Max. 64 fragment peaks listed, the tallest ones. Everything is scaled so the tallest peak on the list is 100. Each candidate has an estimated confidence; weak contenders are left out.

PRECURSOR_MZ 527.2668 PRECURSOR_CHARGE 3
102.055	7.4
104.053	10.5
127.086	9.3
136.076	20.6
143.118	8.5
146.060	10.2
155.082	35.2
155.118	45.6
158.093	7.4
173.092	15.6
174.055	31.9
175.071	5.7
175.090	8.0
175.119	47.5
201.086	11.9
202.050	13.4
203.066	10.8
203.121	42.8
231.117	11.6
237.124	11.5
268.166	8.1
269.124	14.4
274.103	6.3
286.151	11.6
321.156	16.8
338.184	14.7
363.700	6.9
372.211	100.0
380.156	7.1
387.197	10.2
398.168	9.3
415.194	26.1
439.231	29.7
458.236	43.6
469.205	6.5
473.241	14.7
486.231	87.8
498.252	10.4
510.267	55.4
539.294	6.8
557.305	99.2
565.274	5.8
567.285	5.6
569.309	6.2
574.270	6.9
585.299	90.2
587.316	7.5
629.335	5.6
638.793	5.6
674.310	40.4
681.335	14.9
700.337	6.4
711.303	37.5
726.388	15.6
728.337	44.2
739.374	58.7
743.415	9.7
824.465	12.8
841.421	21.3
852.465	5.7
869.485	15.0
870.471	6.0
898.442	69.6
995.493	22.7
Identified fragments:
m/z 175.119: y1+ +R
m/z 338.184: y2+ +Y
m/z 439.231: y3+ +T
m/z 510.267: y4+ +A
m/z 728.337: y5+ +W[+31.9898]
m/z 841.421: y6+ +L
m/z 898.442: y7+ +G
m/z 995.493: y8+ +P
m/z 498.252: y8++
m/z 286.151: b2+ +ER
m/z 415.194: b3+ +E
m/z 486.231: b4+ +A
m/z 585.299: b5+ +V
m/z 739.374: b7+ +PG
m/z 852.465: b8+ +L
m/z 158.093: y1-NH3+
m/z 321.156: y2-NH3+
m/z 711.303: y5-NH3+
m/z 269.124: b2-NH3+
m/z 398.168: b3-NH3+
m/z 469.205: b4-NH3+
m/z 567.285: b5-H2O+
m/z 102.055: a1+
m/z 387.197: a3+
m/z 458.236: a4+
m/z 557.305: a5+
m/z 824.465: a8+
m/z 127.086: internal-PG-CO
m/z 155.082: internal-PG
m/z 173.092: internal-AT
m/z 201.086: internal-EA
m/z 268.166: internal-AVP
m/z 136.076: imm. Y
Peptide matches:
* EREAVPGLW[+31.9898]ATYR (highly likely)
Modifications: dioxidation on W9
Elemental formula: C70H106N20O22
Precursor mass error: -0.3 ppm
Bond coverage: 11 of 12
Source protein: NUDIX domain-containing protein (JK351_12485, A0A8T5C3S2)

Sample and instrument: This sample is of Haloferax volcanii origin. Conditions of this sample: material: cytoplasmic extract, nickel affinity eluate; extract: His6-tag co-affinity isolation, tryptic digest. The proteins were cleaved with trypsin. The mass spectrometer used was LTQ Orbitrap Velos, with HCD as the fragmentation method.